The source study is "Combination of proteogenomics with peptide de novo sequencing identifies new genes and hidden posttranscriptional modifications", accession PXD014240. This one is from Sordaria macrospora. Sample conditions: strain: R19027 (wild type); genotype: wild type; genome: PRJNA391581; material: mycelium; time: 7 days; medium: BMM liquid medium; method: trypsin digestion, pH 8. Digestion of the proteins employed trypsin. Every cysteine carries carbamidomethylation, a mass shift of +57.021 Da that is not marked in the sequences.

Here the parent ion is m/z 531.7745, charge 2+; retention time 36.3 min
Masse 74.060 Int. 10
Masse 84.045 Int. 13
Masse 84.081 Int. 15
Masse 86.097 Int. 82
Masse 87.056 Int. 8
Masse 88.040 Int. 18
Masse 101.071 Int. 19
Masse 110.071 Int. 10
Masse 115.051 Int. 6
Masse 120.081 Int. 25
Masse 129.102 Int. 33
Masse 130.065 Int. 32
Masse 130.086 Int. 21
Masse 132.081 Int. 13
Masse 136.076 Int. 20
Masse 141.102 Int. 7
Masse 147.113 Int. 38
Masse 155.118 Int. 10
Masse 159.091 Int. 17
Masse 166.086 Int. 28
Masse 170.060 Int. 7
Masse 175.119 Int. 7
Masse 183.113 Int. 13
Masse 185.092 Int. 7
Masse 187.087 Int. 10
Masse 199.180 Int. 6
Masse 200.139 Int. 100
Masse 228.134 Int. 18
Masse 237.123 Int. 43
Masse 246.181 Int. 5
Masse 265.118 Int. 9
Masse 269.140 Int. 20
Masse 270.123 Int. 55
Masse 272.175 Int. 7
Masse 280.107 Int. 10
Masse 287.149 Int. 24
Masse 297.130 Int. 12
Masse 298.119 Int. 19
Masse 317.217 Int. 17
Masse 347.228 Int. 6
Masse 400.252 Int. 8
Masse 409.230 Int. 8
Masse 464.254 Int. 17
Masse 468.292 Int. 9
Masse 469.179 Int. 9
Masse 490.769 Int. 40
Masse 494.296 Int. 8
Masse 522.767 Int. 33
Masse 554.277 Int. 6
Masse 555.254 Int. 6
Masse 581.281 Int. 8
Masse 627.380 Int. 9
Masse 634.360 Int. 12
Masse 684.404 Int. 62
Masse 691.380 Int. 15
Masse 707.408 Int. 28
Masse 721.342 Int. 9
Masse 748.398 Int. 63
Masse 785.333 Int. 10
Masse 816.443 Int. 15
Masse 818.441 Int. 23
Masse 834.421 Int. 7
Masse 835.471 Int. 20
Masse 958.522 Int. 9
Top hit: QWGGGIM(+15.99)GIK
Estimated confidence: confident, 99%
Mods: oxidation on M7; Elemental formula: C47H75N13O13S; Bond coverage: 6 of 9; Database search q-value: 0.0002; Measured neutral mass: 1061.534 Da; Stretches of unproven order: Q1-W2, G5-I6, G8-I9
What each peak is:
Masse 74.060 Int. 10 <?>
Masse 84.045 Int. 13 <imm. Q-NH3>
Masse 84.081 Int. 15 <imm. K-NH3>
Masse 86.097 Int. 82 <imm. L/I>
Masse 87.056 Int. 8 <?>
Masse 88.040 Int. 18 <?>
Masse 101.071 Int. 19 <a1>
Masse 110.071 Int. 10 <?>
Masse 115.051 Int. 6 <?>
Masse 120.081 Int. 25 <?>
Masse 129.102 Int. 33 <y1-H2O>
Masse 130.065 Int. 32 <?>
Masse 130.086 Int. 21 <y1-NH3>
Masse 132.081 Int. 13 <?>
Masse 136.076 Int. 20 <?>
Masse 141.102 Int. 7 <?>
Masse 147.113 Int. 38 <y1>
Masse 155.118 Int. 10 <?>
Masse 159.091 Int. 17 <imm. W>
Masse 166.086 Int. 28 <?>
Masse 170.060 Int. 7 <?>
Masse 175.119 Int. 7 <?>
Masse 183.113 Int. 13 <?>
Masse 185.092 Int. 7 <?>
Masse 187.087 Int. 10 <?>
Masse 199.180 Int. 6 <?>
Masse 200.139 Int. 100 <?>
Masse 228.134 Int. 18 <internal GGI>
Masse 237.123 Int. 43 <?>
Masse 246.181 Int. 5 <?>
Masse 265.118 Int. 9 <?>
Masse 269.140 Int. 20 <?>
Masse 270.123 Int. 55 <?>
Masse 272.175 Int. 7 <?>
Masse 280.107 Int. 10 <?>
Masse 287.149 Int. 24 <a2>
Masse 297.130 Int. 12 <?>
Masse 298.119 Int. 19 <b2-NH3>
Masse 317.217 Int. 17 <y3>
Masse 347.228 Int. 6 <?>
Masse 400.252 Int. 8 <y4-CH4SO>
Masse 409.230 Int. 8 <?>
Masse 464.254 Int. 17 <y4>
Masse 468.292 Int. 9 <?>
Masse 469.179 Int. 9 <b5-NH3>
Masse 490.769 Int. 40 <?>
Masse 494.296 Int. 8 <?>
Masse 522.767 Int. 33 <parent-H2O++>
Masse 554.277 Int. 6 <?>
Masse 555.254 Int. 6 <?>
Masse 581.281 Int. 8 <b6-H2O>
Masse 627.380 Int. 9 <y7-CH4SO>
Masse 634.360 Int. 12 <y6>
Masse 684.404 Int. 62 <y8-CH4SO>
Masse 691.380 Int. 15 <y7>
Masse 707.408 Int. 28 <?>
Masse 721.342 Int. 9 <?>
Masse 748.398 Int. 63 <y8>
Masse 785.333 Int. 10 <b8-H2O>
Masse 816.443 Int. 15 <?>
Masse 818.441 Int. 23 <?>
Masse 834.421 Int. 7 <?>
Masse 835.471 Int. 20 <?>
Masse 958.522 Int. 9 <?>